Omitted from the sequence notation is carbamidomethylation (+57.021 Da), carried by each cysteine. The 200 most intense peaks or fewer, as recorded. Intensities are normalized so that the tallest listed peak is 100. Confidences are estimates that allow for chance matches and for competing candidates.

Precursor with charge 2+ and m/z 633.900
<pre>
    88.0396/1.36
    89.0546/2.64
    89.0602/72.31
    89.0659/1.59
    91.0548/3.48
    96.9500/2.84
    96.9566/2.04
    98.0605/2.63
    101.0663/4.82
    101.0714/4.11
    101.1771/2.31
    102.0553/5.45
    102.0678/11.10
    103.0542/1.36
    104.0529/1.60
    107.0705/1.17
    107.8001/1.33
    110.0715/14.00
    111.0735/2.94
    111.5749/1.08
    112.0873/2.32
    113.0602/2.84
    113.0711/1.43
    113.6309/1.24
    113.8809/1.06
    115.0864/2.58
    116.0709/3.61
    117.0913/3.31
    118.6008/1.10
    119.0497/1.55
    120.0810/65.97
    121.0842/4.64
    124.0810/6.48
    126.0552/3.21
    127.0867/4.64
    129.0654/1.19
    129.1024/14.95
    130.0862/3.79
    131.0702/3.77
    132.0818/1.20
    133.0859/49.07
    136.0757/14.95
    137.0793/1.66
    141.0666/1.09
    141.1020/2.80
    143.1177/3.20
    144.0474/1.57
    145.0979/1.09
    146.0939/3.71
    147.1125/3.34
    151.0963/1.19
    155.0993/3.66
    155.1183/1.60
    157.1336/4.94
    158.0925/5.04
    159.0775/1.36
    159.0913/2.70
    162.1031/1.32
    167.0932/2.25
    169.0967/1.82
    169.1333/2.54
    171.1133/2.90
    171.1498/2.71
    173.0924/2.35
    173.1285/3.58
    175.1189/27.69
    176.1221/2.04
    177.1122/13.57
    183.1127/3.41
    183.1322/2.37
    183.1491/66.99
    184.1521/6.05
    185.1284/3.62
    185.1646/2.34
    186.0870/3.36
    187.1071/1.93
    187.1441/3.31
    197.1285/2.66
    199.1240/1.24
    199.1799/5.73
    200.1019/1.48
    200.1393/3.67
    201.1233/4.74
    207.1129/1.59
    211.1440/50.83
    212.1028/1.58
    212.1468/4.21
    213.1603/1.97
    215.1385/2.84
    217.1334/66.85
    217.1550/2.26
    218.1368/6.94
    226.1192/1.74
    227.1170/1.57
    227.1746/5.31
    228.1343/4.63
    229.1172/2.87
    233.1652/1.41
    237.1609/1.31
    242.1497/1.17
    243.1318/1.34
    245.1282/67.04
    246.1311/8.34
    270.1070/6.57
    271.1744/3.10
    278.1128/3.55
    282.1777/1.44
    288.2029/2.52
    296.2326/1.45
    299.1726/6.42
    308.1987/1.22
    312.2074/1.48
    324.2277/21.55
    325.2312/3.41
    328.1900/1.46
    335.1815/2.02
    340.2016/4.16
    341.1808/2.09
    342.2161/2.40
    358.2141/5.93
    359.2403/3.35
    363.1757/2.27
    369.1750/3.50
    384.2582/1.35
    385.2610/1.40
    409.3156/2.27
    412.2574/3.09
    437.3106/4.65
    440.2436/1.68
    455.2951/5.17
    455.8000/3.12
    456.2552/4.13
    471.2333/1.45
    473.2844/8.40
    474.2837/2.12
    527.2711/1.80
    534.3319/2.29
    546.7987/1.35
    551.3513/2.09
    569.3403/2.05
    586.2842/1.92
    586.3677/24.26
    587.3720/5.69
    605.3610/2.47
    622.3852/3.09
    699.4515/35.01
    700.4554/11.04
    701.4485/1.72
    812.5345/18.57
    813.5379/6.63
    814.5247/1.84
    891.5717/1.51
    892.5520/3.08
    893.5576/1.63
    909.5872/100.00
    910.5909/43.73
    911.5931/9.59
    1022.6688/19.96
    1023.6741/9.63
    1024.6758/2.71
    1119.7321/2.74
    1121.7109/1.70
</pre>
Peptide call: FPLPLIINALR
Posterior probability: 99%
Monoisotopic mass: 1265.7860 Da; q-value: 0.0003; Neutral mass: 1265.785 Da
Annotated peaks: 175.1189 y1 +R, 288.2029 y2 +L, 359.2403 y3 +A, 473.2844 y4 +N, 586.3677 y5 +I, 699.4515 y6 +I, 812.5345 y7 +L, 909.5872 y8 +P, 455.2951 y8++, 1022.6688 y9 +L, 1119.7321 y10 +P, 245.1282 b2 +FP, 358.2141 b3 +L, 158.0925 y1-NH3, 271.1744 y2-NH3, 342.2161 y3-NH3, 456.2552 y4-NH3, 569.3403 y5-NH3, 227.1170 b2-H2O, 340.2016 b3-H2O, 217.1334 a2, 157.1336 internal AL-CO, 183.1491 internal PL-CO, 185.1284 internal AL, 186.0870 internal NA, 199.1799 internal LI-CO, 200.1393 internal IN-CO, 211.1440 internal PL, 227.1746 internal LI, 228.1343 internal IN, 299.1726 internal INA, 308.1987 internal PLP, 324.2277 internal LPL, 412.2574 internal IINA, 437.3106 internal LPLI, 551.3513 internal PLIIN, 112.0873 R-NH3 immonium, 120.0810 F immonium, 121.0842 F immonium 13C, 176.1221 y1 13C, 184.1521 internal PL-CO 13C, 212.1468 internal PL 13C, 218.1368 a2 13C, 246.1311 b2 13C, 325.2312 internal LPL 13C, 455.8000 y8++ 13C, 474.2837 y4 13C, 587.3720 y5 13C, 700.4554 y6 13C, 813.5379 y7 13C, 910.5909 y8 13C, 911.5931 y8 13C2, 1023.6741 y9 13C, 1024.6758 y9 13C2

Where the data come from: Protease used: trypsin. The peptide ions were fragmented by HCD.